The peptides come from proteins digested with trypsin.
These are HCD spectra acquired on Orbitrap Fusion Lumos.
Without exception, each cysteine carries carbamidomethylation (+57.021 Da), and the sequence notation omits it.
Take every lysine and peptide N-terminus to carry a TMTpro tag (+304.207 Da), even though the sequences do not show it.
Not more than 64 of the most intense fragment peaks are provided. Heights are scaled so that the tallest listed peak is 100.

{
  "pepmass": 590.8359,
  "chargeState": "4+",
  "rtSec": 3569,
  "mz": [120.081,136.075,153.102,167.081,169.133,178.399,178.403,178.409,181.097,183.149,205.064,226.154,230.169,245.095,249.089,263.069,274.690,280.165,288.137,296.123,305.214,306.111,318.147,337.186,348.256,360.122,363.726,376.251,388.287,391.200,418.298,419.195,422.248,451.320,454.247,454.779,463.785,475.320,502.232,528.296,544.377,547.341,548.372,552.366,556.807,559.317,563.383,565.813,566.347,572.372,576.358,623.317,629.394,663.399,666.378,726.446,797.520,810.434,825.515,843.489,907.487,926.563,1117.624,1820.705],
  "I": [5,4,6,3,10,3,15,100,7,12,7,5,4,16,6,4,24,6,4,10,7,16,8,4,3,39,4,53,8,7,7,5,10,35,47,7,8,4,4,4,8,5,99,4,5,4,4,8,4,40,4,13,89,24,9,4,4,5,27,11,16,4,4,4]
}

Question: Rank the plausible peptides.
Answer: {"APVGPVTM(+15.99)GLPLPM(+15.99)DPK": "99%"}

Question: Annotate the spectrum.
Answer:
* 548.372 = y2
* 629.394 = b4
* 376.251 = b1
* 454.247 = y5++
* 572.372 = b3
* 360.122 = int(PM(+15.99)D)
* 451.320 = y1
* 825.515 = b6
* 663.399 = y3
* 274.690 = y2++
* 245.095 = int(PM(+15.99))
* 907.487 = y5
* 306.111 = int(TM(+15.99)G)
* 843.489 = y5-CH4SO
* 422.248 = y5-CH4SO++
* 318.147 = int(M(+15.99)GL)
* 544.377 = a3
* 305.214 = intact tag
* 205.064 = int(M(+15.99)G)
* 249.089 = int(TM(+15.99))
* 419.195 = int(TM(+15.99)GL)
* 810.434 = y4
* 797.520 = a6
* 263.069 = int(M(+15.99)D)
* 926.563 = b7
* 726.446 = b5
* 559.317 = y7++
* 502.232 = int(PVTM(+15.99)G)
* 1117.624 = y7
* 348.256 = a1

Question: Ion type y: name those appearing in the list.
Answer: y1, y2, y3, y4, y5 and y7.

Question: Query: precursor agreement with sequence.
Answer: The error is +0.2 ppm relative to the theoretical m/z of 590.8358.

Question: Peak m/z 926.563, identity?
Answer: The ion observed at m/z 926.563 is b7. It represents the first 7 residues (APVGPVT), charge 1+.

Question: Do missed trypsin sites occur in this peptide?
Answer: No site was missed.